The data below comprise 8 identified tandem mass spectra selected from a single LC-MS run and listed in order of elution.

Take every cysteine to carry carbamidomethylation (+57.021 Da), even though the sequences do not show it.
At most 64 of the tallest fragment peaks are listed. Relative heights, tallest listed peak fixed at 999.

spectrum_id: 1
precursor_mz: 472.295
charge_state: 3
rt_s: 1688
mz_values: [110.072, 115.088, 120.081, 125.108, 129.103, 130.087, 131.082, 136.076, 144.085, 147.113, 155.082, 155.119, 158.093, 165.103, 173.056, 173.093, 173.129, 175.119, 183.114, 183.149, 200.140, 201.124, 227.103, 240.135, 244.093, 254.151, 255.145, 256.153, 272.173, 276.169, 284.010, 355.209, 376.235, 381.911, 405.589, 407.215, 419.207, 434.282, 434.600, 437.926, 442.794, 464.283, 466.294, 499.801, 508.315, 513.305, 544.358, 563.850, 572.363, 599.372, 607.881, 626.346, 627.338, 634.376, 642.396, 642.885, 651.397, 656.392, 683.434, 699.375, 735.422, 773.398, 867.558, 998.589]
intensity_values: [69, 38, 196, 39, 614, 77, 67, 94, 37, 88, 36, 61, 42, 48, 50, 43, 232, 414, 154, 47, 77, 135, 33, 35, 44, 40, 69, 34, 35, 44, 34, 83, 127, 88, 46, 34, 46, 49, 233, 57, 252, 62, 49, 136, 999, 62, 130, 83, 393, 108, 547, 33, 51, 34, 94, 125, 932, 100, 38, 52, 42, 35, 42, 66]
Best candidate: LSAKMALRGKALR
Confidence in the match: 99%
Peak assignments: 175.119: y1; 544.358: y5; 442.794: y8++; 508.315: y9++; 572.363: y10++; 381.911: y10+++; 607.881: y11++; 405.589: y11+++; 651.397: y12++; 434.600: y12+++; 201.124: b2; 158.093: y1-NH3; 683.434: y6-NH3; 867.558: y8-NH3; 434.282: y8-NH3++; 998.589: y9-NH3; 499.801: y9-NH3++; 563.850: y10-NH3++; 599.372: y11-NH3++; 642.396: y12-H2O++; 642.885: y12-NH3++; 183.114: b2-H2O; 254.151: b3-H2O; 173.129: a2; 466.294: precursor-H2O+++; 200.140: AK internal

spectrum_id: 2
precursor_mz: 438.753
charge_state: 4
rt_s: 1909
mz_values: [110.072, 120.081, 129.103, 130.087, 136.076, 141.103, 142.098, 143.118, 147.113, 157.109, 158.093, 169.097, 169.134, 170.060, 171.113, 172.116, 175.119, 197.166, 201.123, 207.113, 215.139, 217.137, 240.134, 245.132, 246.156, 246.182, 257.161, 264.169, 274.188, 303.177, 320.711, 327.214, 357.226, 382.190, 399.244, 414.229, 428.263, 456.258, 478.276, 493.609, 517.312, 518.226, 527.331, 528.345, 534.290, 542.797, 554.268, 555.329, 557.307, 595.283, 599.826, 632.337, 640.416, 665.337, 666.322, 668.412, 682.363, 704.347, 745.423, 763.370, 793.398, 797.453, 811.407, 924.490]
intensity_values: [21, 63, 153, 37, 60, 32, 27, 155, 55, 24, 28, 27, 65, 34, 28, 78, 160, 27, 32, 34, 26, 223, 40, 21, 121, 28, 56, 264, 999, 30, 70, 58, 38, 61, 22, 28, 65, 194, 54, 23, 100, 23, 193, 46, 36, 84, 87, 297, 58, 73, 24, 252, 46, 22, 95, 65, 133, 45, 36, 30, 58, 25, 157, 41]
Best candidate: GLREVIEKNRPADVR
Confidence in the match: 99%
Peak assignments: 175.119: y1; 274.188: y2; 557.307: y5; 414.229: y7++; 478.276: y8++; 542.797: y9++; 171.113: b2; 327.214: b3; 456.258: b4; 555.329: b5; 668.412: b6; 797.453: b7; 493.609: b13+++; 157.109: y1-H2O; 158.093: y1-NH3; 257.161: y2-NH3; 534.290: y9-NH3++; 143.118: a2; 428.263: a4; 527.331: a5; 640.416: a6; 141.103: PA-CO internal; 169.097: PA internal; 399.244: KNR internal

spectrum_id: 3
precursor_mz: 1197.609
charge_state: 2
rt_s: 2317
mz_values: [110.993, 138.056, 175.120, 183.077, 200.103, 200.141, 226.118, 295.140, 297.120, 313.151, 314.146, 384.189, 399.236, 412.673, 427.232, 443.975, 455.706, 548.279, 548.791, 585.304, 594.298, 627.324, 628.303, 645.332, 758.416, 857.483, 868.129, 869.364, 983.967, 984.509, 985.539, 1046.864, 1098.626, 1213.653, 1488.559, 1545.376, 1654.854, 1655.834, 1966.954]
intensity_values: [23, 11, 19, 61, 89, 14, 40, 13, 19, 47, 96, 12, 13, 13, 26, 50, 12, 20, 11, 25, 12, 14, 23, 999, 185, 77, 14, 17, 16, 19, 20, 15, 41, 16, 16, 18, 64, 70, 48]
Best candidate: AQNLPQSPENTDLQVIPGSQTR at M+1
Confidence in the match: 90%
Peak assignments: 175.120: y1; 548.279: y5; 645.332: y6; 758.416: y7; 857.483: y8; 985.539: y9; 1098.626: y10; 1213.653: y11; 1654.854: y15; 200.103: b2; 314.146: b3; 427.232: b4; 627.324: y6-H2O; 628.303: y6-NH3; 183.077: b2-NH3; 297.120: b3-NH3; 399.236: a4; 226.118: PQ internal; 295.140: PQS-H2O internal; 313.151: PQS internal

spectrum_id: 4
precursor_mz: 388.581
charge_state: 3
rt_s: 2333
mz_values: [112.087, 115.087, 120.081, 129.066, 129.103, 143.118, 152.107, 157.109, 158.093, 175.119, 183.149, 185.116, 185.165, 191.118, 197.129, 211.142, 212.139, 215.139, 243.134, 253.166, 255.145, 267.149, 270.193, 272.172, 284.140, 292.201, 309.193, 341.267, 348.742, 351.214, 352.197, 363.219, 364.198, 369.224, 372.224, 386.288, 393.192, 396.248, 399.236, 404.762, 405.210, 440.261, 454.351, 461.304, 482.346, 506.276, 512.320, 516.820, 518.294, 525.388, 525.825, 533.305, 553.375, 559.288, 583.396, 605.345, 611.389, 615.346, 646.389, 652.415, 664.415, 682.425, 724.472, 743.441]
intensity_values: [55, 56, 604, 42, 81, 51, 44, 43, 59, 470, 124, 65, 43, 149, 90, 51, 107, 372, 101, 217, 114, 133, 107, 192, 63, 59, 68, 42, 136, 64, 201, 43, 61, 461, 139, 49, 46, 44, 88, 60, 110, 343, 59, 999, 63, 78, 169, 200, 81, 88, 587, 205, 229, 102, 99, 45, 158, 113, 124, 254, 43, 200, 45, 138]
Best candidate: LELRVLAPPR
Confidence in the match: 99%
Peak assignments: 175.119: y1; 272.172: y2; 369.224: y3; 185.116: y3++; 440.261: y4; 652.415: y6; 404.762: y7++; 461.304: y8++; 525.825: y9++; 243.134: b2; 512.320: b4; 611.389: b5; 724.472: b6; 157.109: y1-H2O; 158.093: y1-NH3; 255.145: y2-NH3; 351.214: y3-H2O; 352.197: y3-NH3; 396.248: y7-NH3++; 516.820: y9-H2O++; 215.139: a2; 583.396: a5; 270.193: LR internal; 399.236: ELR internal; 482.346: LRVL internal; 112.087: R-NH3 immonium

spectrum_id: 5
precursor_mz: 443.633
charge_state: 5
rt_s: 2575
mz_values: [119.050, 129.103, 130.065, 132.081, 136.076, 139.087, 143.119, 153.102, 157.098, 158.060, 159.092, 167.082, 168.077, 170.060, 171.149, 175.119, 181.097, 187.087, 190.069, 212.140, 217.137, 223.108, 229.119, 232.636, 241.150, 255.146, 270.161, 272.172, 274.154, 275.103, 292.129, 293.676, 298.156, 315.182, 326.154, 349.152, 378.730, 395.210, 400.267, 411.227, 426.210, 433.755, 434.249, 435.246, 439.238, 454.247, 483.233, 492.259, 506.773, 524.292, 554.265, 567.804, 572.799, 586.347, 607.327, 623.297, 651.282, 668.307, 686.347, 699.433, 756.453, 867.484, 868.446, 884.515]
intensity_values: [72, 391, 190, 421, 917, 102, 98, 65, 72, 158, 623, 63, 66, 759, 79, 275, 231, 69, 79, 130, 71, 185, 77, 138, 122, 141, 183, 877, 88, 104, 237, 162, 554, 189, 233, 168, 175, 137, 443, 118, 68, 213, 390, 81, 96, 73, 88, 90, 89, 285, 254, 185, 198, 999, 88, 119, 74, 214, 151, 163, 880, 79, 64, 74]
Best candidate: WKPPMIDNPSYQGIWKPR at M+1
Confidence in the match: 90%
Peak assignments: 175.119: y1; 272.172: y2; 400.267: y3; 586.347: y4; 293.676: y4++; 699.433: y5; 756.453: y6; 378.730: y6++; 884.515: y7; 524.292: y8++; 567.804: y9++; 411.227: y10+++; 315.182: b2; 255.146: b4++; 868.446: b7; 867.484: y7-NH3; 434.249: y7-NH3++; 607.327: y10-H2O++; 298.156: b2-NH3; 395.210: b3-NH3; 492.259: b4-NH3; 623.297: b5-NH3; 426.210: b7-NH3++; 483.233: b8-NH3++; 229.119: ID internal; 292.129: YQ internal; 326.154: PPM internal; 349.152: YQG internal; 439.238: PPMI internal; 454.247: KPPM internal; 554.265: PPMID internal; 668.307: PPMIDN internal; 136.076: Y immonium; 159.092: W immonium

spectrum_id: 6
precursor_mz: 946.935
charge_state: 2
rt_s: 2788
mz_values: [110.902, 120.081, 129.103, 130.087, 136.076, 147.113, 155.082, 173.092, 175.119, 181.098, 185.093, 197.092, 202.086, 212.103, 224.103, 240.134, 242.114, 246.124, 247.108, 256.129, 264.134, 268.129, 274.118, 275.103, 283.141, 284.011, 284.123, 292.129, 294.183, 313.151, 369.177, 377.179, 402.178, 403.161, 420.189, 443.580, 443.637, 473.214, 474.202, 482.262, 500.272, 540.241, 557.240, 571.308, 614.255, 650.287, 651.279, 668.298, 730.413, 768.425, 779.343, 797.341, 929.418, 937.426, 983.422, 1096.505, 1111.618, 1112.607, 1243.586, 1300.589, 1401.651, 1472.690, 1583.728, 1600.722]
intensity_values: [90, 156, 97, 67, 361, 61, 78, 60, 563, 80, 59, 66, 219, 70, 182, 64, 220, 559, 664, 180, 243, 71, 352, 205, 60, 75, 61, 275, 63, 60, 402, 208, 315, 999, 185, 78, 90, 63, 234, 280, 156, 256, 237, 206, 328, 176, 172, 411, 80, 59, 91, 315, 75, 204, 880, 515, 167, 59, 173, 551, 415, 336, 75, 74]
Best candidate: QYQATGFLWEQYSDR at M+1
Confidence in the match: 90%
Peak assignments: 175.119: y1; 377.179: y3; 540.241: y4; 668.298: y5; 797.341: y6; 983.422: y7; 1096.505: y8; 1243.586: y9; 1300.589: y10; 1401.651: y11; 1472.690: y12; 1600.722: y13; 292.129: b2; 420.189: b3; 650.287: y5-H2O; 651.279: y5-NH3; 1583.728: y13-NH3; 274.118: b2-H2O; 275.103: b2-NH3; 402.178: b3-H2O; 403.161: b3-NH3; 473.214: b4-H2O; 474.202: b4-NH3; 779.343: b7-NH3; 264.134: a2; 937.426: precursor-H2O++; 155.082: AT-H2O internal; 173.092: AT internal; 120.081: F immonium; 136.076: Y immonium

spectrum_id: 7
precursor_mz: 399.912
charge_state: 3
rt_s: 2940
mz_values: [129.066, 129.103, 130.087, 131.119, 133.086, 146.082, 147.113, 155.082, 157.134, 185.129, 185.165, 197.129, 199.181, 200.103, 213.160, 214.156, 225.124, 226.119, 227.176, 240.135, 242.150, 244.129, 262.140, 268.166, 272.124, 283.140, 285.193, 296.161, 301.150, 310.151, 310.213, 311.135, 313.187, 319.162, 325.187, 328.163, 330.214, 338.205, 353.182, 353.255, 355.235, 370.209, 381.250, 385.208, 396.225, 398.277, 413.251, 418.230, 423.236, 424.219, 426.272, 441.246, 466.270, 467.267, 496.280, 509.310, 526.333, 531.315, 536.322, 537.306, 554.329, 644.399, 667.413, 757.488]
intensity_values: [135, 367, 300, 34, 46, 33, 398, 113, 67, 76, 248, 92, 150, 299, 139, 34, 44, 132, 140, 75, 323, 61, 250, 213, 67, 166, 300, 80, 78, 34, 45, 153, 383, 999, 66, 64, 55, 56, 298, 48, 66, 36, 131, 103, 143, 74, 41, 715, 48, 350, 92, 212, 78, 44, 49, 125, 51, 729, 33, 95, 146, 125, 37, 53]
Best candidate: AGALQLLLVGDK
Confidence in the match: 99%
Peak assignments: 147.113: y1; 262.140: y2; 319.162: y3; 418.230: y4; 531.315: y5; 644.399: y6; 757.488: y7; 129.066: b2; 200.103: b3; 313.187: b4; 441.246: b5; 554.329: b6; 667.413: b7; 129.103: y1-H2O; 130.087: y1-NH3; 244.129: y2-H2O; 301.150: y3-H2O; 526.333: y10-H2O++; 423.236: b5-H2O; 424.219: b5-NH3; 536.322: b6-H2O; 537.306: b6-NH3; 285.193: a4; 413.251: a5; 157.134: AL-CO internal; 185.129: AL internal; 185.165: LV-CO internal; 199.181: LL-CO internal; 213.160: LV internal; 214.156: LQ-CO internal; 227.176: LL internal; 242.150: LQ internal; 272.124: VGD internal; 355.235: LQL internal; 370.209: GALQ internal; 385.208: LVGD internal; 426.272: ALQL internal

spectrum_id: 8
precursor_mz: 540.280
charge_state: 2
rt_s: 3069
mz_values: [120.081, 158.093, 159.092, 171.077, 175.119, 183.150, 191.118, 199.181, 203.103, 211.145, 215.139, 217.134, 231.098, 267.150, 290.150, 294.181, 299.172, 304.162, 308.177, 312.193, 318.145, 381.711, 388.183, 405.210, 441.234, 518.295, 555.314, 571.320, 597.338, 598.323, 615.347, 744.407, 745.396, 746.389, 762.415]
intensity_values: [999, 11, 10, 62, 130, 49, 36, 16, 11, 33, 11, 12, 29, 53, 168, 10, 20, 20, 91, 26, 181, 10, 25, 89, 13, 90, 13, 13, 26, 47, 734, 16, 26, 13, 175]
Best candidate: (+42.01)-GAFFPLTER
Confidence in the match: 99%
Peak assignments: 175.119: y1; 304.162: y2; 405.210: y3; 518.295: y4; 615.347: y5; 308.177: y5++; 762.415: y6; 381.711: y6++; 171.077: b2; 318.145: b3; 158.093: y1-NH3; 388.183: y3-NH3; 597.338: y5-H2O; 598.323: y5-NH3; 299.172: y5-H2O++; 744.407: y6-H2O; 745.396: y6-NH3; 290.150: a3; 183.150: PL-CO internal; 203.103: TE-CO internal; 211.145: PL internal; 215.139: LT internal; 231.098: TE internal; 294.181: PLT-H2O internal; 312.193: PLT internal; 441.234: PLTE internal; 120.081: F immonium

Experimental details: Sample source (organism): Homo sapiens. The digesting enzyme was trypsin. Fragmentation type: HCD.